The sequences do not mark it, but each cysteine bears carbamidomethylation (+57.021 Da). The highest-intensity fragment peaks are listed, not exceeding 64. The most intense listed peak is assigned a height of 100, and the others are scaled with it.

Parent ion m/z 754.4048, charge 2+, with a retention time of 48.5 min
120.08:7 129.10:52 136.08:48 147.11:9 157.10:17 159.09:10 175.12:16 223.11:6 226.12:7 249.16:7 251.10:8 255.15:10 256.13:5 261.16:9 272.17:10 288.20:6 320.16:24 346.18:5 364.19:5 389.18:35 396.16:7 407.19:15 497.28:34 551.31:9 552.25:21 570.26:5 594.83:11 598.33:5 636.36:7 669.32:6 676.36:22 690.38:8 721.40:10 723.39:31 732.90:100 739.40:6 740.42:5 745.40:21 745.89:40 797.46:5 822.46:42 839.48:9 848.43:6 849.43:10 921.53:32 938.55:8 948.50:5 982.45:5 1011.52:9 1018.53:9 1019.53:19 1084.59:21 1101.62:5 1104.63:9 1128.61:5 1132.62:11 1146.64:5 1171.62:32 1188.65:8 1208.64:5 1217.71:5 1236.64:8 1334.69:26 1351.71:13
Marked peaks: y(1)+ (175.12) | y(2)+ (272.17) | y(4)+ (497.28) | y(6)+ (740.42) | y(7)+ (839.48) | y(8)+ (938.55) | y(9)+ (1101.62) | y(9)++ (551.31) | y(10)+ (1188.65) | y(10)++ (594.83) | y(11)+ (1351.71) | y(11)++ (676.36) | b(1)+ (157.10) | b(2)+ (320.16) | b(3)+ (407.19) | b(4)+ (570.26) | b(5)+ (669.32) | b(8)+ (1011.52) | b(10)+ (1236.64) | y(2)-NH3+ (255.15) | y(5)-NH3+ (636.36) | y(6)-NH3+ (723.39) | y(7)-NH3+ (822.46) | y(8)-NH3+ (921.53) | y(9)-NH3+ (1084.59) | y(10)-NH3+ (1171.62) | y(11)-NH3+ (1334.69) | b(3)-H2O+ (389.18) | b(4)-H2O+ (552.25) | a(1)+ (129.10) | a(10)+ (1208.64) | precursor-H2O++ (745.40) | precursor-NH3++ (745.89) | internal YS-CO (223.11) | internal PQ (226.12) | internal YS (251.10) | Y immonium (136.08)
What it could be:
1. [Carbamyl]-IYSYVVSRPQPR | 99%
Modifications: carbamylation on the N-terminus | Formula: C68H106N20O19 | Protein's organism: Homo sapiens | Measured neutral mass: 1506.795 Da

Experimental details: The specimen is from Homo sapiens. Experimental condition: clinical group: histologically normal; time: adult; material: natural killer cells; extract: basic reversed-phase peptide fractionation; method: basic reversed-phase fractionation, LTQ Orbitrap Elite; fraction: 23. Digestion protease: trypsin. Precursor fragmentation: HCD.